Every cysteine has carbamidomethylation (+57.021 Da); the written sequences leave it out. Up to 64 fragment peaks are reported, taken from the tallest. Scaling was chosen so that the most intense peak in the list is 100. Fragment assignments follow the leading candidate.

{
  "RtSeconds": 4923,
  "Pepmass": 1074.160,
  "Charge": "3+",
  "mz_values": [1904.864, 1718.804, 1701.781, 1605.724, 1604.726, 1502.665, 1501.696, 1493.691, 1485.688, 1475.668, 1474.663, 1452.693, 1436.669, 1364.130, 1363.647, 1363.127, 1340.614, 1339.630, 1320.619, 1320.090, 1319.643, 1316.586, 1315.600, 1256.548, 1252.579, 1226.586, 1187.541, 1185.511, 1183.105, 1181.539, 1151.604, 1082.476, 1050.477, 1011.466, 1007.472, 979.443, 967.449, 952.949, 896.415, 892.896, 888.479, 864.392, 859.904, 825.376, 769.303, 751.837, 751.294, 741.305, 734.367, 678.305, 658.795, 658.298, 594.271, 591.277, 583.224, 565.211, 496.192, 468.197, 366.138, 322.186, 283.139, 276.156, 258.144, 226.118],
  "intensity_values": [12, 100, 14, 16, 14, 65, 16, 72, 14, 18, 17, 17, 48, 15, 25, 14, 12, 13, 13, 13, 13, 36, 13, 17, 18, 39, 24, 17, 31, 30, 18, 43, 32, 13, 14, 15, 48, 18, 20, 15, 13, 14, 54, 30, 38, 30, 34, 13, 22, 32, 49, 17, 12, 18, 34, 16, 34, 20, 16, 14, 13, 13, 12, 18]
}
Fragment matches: 276.156: y2, 591.277: y4, 678.305: y5, 825.376: y6, 896.415: y7, 967.449: y8, 1082.476: y9, 1181.539: y10, 1252.579: y11, 1339.630: y12, 1436.669: y13, 1493.691: y14, 1718.804: y16, 859.904: y16++, 1904.864: y17, 952.949: y17++, 1226.586: y22++, 1319.643: y23++, 1363.127: y24++, 496.192: b4, 583.224: b5, 769.303: b6, 979.443: b8, 1050.477: b9, 1187.541: b10, 594.271: b10++, 1316.586: b11, 658.795: b11++, 1502.665: b12, 751.837: b12++, 864.392: b14++, 892.896: b15++, 1315.600: b24++, 258.144: y2-H2O, 1475.668: y14-H2O, 1604.726: y15-NH3, 1701.781: y16-NH3, 565.211: b5-H2O, 751.294: b6-H2O, 1011.466: b18-H2O++, 468.197: a4, 741.305: a6, 1474.663: a12, 226.118: PQ internal, 283.139: PQG internal, 322.186: IAH internal, 734.367: PIAHQ[+0.9840]W internal, 1605.724: y15-NH3 isotope
Putative IDs: {"DGWHSWPIAHQ[+0.9840]WPQGPSAVDAAFSWEEK": "99%"}
Modified residues: deamidation on Q11; Theoretical neutral mass: 3219.4475 Da; Bonds covered: 20 of 27; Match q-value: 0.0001; Stretches of unproven order: D1-H4, P7-I8, P13-Q14, W25-E26, E27-K28

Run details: Sampled organism(s): Homo sapiens. Sample conditions: material: depleted plasma; treatment: adalimumab; clinical group: axial spondyloarthritis, responder. enzyme=trypsin. The measurements were made on Q Exactive HF.